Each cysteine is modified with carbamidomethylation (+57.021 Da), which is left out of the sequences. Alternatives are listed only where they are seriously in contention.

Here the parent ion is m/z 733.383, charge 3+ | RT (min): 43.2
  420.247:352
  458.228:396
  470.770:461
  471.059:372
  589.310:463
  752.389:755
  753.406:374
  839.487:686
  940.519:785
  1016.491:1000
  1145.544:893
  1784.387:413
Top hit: ARGVVLQDTLETYYDLVDK, 90%
Modified residues: none; Chemical formula: C98H156N24O33; Intensity explained: 83%; Cleavages seen: 7 of 18; Source protein: 4-hydroxyphenylpyruvate dioxygenase (hppD, A0A7Y4IEA7); Residues: 258-276; Species: Myxococcus xanthus; Order not shown by the fragments: A1-D8, D15-K19
Assigned peaks:
420.25: b8++
458.23: y7++
470.77: b9++
589.31: y5
752.39: y6
839.49: b8
940.52: b9
1016.49: y8
1145.54: y9

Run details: Sample source (organism): Myxococcus xanthus. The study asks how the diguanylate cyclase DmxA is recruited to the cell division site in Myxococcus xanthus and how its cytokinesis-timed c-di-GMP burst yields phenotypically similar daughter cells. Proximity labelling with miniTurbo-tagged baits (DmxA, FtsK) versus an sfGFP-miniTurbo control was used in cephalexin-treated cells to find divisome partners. Experimental condition: material: cells; treatment: biotin 100 µM and cephalexin 35 µg/ml; time: 4 h; medium: 1% CTT liquid medium; extract: streptavidin enrichment of biotinylated proteins, on-bead tryptic digest. The proteins were cleaved with trypsin. Which instrument and fragmentation? Orbitrap Exploris 480 and HCD.